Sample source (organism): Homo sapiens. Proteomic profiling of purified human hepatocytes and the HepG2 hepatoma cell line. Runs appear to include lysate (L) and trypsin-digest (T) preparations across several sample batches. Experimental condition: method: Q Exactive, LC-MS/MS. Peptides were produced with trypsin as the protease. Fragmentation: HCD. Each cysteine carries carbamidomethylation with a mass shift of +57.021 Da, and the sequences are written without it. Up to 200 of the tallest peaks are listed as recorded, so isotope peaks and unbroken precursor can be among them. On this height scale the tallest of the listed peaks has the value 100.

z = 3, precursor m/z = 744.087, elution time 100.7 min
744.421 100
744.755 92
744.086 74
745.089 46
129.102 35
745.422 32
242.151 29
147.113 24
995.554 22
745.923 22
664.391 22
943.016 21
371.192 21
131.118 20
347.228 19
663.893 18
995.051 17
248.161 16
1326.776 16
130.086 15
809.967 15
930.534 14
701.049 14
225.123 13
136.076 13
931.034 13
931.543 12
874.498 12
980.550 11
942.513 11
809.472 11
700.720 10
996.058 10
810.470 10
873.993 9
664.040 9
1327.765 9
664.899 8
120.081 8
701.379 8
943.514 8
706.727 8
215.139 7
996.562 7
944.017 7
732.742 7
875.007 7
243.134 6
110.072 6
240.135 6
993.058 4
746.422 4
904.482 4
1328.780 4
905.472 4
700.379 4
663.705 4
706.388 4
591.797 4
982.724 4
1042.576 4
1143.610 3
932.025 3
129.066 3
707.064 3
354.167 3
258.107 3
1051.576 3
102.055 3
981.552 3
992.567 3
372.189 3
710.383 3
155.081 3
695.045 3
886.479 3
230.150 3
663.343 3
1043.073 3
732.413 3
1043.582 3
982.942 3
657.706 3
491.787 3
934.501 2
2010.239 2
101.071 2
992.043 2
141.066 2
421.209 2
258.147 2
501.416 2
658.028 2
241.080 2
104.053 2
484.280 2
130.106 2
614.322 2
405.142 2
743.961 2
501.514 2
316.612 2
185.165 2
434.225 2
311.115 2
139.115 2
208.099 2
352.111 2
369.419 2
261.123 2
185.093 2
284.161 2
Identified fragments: 147.113 y1, 248.161 y2, 347.228 y3, 1326.776 y12, 663.893 y12^2, 809.472 y14^2, 873.993 y15^2, 930.534 y16^2, 995.051 y17^2, 663.705 y17^3, 706.388 y18^3, 242.151 b2, 371.192 b3, 484.280 b4, 904.482 b7, 942.513 b16^2, 992.043 b17^2, 1042.576 b18^2, 129.102 y1-18, 130.086 y1-17, 230.150 y2-18, 225.123 b2-17, 354.167 b3-17, 886.479 b7-18, 744.086 precursor^3, 155.081 internal-PG, 215.139 internal-EL-28, 240.135 internal-EK-18, 243.134 internal-EL, 258.107 internal-QE, 258.147 internal-EK, 261.123 internal-YP, 421.209 internal-EKY, 101.071 Q immonium, 102.055 E immonium, 136.076 Y immonium, 130.106 y1-18 iso1, 664.391 y12^2 iso1, 664.899 y12^2 iso2, 706.727 y18^3 iso1, 707.064 y18^3 iso2, 744.421 precursor^3 iso1, 744.755 precursor^3 iso2, 745.089 precursor^3 iso3, 809.967 y14^2 iso1, 810.470 y14^2 iso2, 874.498 y15^2 iso1, 875.007 y15^2 iso2, 931.034 y16^2 iso1, 931.543 y16^2 iso2, 943.016 b16^2 iso1, 943.514 b16^2 iso2, 944.017 b16^2 iso3, 995.554 y17^2 iso1, 996.058 y17^2 iso2, 996.562 y17^2 iso3, 1043.073 b18^2 iso1, 1043.582 b18^2 iso2
Ranked matches:
1) LQELEKYPGIQTRVLDVTK	fairly confident
Modifications: none
Formula: C100H168N26O31
Calculated monoisotopic mass: 2229.2369 Da
Measured neutral mass: 2229.239 Da